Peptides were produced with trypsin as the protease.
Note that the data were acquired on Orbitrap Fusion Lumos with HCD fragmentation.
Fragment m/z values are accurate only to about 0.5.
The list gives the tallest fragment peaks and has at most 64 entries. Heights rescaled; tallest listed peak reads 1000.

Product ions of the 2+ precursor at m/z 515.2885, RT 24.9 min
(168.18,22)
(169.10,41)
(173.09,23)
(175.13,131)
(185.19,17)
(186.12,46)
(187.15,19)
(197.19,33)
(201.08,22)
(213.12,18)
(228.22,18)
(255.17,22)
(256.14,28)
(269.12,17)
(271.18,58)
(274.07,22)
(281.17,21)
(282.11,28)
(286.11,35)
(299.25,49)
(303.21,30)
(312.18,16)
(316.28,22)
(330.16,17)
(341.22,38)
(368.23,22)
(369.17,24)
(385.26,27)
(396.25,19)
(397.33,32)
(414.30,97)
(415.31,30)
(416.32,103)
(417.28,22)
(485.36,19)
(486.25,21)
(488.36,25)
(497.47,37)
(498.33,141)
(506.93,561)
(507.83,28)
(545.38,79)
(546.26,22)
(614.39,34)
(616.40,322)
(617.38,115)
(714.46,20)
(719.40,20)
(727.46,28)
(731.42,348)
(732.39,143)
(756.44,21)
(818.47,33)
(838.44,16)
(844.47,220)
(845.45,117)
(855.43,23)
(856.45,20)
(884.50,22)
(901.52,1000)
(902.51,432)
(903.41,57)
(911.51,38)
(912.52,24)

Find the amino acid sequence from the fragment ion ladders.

Neutral mass 1028.562 Da (precursor m/z 515.2885, 2+).

y ions read from the C-terminal end; the starting point is water plus a proton (19.018):
y1 175.13: +156.11 = R
y2 303.21: +128.08 = K/Q
y3 416.32: +113.11 = L/I
y4 545.38: +129.06 = E
y5 616.40: +71.02 = A
y6 731.42: +115.02 = D
y7 844.47: +113.05 = L/I
y8 901.52: +57.05 = G
The last y ion falls 128.05 short of MH+, which corresponds to K/Q

Beginning at a proton (1.007), read the b ions from the N-terminus:
b2 186.12: +185.11 = a gap, perhaps A + N, or G + K/Q
b3 299.25: +113.13 = L/I
b4 414.30: +115.05 = D
b5 485.36: +71.06 = A
b6 614.39: +129.03 = E
b7 727.46: +113.07 = L/I
b8 855.43: +127.97 = K/Q
Step from the last b ion to MH+ less water: 156.13 = R

So the match is KGLDAEIQR, and its mass works out to 1028.561 Da. The steps do not tell L from I or K from Q, so the letters chosen there are not shown by the ladders.

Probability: 0.99
Peak labels: y8+ (901.52), y8+ M+1 (902.51), y6+ (731.42), y5+ (616.40), y7+ (844.47), y6+ M+1 (732.39), y1+ (175.13), y7+ M+1 (845.45), y5+ M+1 (617.38), y3+ (416.32), b4+ (414.30), y4+ (545.38), a3+ (271.18), b3+ (299.25), b2+ (186.12), b2-NH3+ (169.10), b6+ (614.39), b4-NH3+ (397.33), b4+ M+1 (415.31), y2+ (303.21), b7+ (727.46), b8+ (855.43), b2-H2O+ (168.18), y4+ M+1 (546.26), y8-NH3+ (884.50), y3+ M+1 (417.28), b3-H2O+ (281.17), y6-NH3+ (714.46), b4-H2O+ (396.25), b5+ (485.36), b8-NH3+ (838.44)